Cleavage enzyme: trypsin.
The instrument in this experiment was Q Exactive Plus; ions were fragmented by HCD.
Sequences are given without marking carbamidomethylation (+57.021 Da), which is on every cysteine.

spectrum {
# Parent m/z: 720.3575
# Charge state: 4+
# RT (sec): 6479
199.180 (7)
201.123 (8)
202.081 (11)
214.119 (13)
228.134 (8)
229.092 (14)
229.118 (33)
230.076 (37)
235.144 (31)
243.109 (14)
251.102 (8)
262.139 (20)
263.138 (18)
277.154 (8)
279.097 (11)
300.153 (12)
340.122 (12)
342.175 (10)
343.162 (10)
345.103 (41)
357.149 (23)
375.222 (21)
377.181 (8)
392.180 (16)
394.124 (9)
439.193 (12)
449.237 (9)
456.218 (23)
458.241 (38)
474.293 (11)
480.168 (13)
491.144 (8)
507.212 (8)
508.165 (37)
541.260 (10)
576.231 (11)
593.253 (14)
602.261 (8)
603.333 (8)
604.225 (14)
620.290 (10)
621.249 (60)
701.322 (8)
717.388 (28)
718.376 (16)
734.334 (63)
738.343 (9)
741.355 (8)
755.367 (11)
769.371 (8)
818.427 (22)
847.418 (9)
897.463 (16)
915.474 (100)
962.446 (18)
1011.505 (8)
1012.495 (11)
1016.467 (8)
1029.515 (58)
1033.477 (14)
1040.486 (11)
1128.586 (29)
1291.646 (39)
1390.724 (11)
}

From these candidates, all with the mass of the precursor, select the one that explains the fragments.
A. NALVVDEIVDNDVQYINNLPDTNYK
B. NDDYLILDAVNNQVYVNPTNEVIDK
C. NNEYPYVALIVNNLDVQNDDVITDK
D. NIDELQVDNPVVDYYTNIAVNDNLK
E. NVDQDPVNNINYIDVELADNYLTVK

B
The b and y ions that match come to 1 for A, 19 for B, 3 for C, 2 for D and 1 for E.

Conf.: 0.99
Identified fragments: int. LD-CO (201.12) | a2+ (202.08) | int. VN (214.12) | int. QV (228.13) | int. NN (229.09) | int. LD (229.12) | b2+ (230.08) | int. VY-CO (235.14) | int. NQ (243.11) | int. DY-CO (251.10) | y2+ (262.14) | int. VY (263.14) | int. YL (277.15) | int. DY (279.10) | int. LDA (300.15) | int. NQV (342.18) | int. NEV (343.16) | b3+ (345.10) | int. NNQ (357.15) | y3+ (375.22) | int. YVN (377.18) | int. DYL (392.18) | int. DDY (394.12) | y8-H2O++ (449.24) | int. VNNQ (456.22) | y8++ (458.24) | y4+ (474.29) | a4+ (480.17) | b4-NH3+ (491.14) | b4+ (508.17) | int. PTNEV (541.26) | a5+ (593.25) | y5+ (603.33) | b5-NH3+ (604.23) | b5+ (621.25) | b6+ (734.33) | y7+ (818.43) | b7+ (847.42) | y8-H2O+ (897.46) | y8+ (915.47) | b8+ (962.45) | y9-H2O+ (1011.51) | y9-NH3+ (1012.50) | y9+ (1029.52) | b9+ (1033.48) | y10+ (1128.59) | y11+ (1291.65) | y12+ (1390.72)